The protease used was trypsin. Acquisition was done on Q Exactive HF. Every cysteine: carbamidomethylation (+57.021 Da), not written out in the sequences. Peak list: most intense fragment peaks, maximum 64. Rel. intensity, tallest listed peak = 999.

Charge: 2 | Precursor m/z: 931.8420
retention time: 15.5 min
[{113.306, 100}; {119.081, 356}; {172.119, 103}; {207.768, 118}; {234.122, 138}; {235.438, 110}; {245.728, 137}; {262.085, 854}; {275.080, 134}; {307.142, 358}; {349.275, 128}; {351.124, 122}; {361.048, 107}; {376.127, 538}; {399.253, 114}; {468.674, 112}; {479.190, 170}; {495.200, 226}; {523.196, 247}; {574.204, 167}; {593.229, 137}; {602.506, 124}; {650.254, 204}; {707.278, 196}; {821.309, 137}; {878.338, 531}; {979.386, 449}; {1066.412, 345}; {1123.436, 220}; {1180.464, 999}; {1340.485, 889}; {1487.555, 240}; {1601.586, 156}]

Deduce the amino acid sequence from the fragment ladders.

The precursor ion (m/z 931.8420, charge 2+) has a neutral mass of 1861.669 Da.

y ladder, starting at 19.018 for water plus a proton, read from the C-terminus:
y2 307.142: +288.124 = a gap (could be C(+57.02) + K, in either order)
y4 479.190: +172.048 = a gap (could be D + G, in either order)
y5 593.229: +114.039 = N
y6 650.254: +57.025 = G
y7 707.278: +57.024 = G
y? 821.309: +114.031 = a mass that would fit N, or G + G
y? 878.338: +57.029 = G
y? 979.386: +101.048 = T
y? 1066.412: +87.026 = S
y? 1123.436: +57.024 = G
y? 1180.464: +57.028 = G
y? 1340.485: +160.021 = C(+57.02)
y? 1487.555: +147.070 = F
y? 1601.586: +114.031 = N
How far from the last y ion to MH+? 261.09 = a gap (could be C(+57.02) + T, or M(+15.99) + N, in either order)

b fragments, read from the N-terminus, starting with one proton (1.007):
b2 262.085: +261.078 = a gap (could be C(+57.02) + T, or M(+15.99) + N, in either order)
b3 376.127: +114.042 = N
b4 523.196: +147.069 = F

The steps fix {261.078}NFCGGSTG{114.031}GGN{172.048}{288.124}, where a mass stands for residues that they leave open.

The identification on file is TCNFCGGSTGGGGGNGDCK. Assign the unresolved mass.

TC[Carbamidomethyl] accounts for the 261.078 gap (calc. 261.078).
GG accounts for the 114.031 gap (calc. 114.043).
GD accounts for the 172.048 gap (calc. 172.048).
C[Carbamidomethyl]K accounts for the 288.124 gap (calc. 288.126).
Whole peptide: calculated 1861.678 Da, measured 1861.669.

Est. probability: 0.99
Marked peaks: 307.142 (y2) | 479.190 (y4) | 593.229 (y5) | 650.254 (y6) | 707.278 (y7) | 821.309 (y9) | 878.338 (y10) | 979.386 (y11) | 1066.412 (y12) | 1123.436 (y13) | 1180.464 (y14) | 1340.485 (y15) | 1487.555 (y16) | 1601.586 (y17) | 262.085 (b2) | 376.127 (b3) | 523.196 (b4) | 495.200 (a4) | 275.080 (internal CN)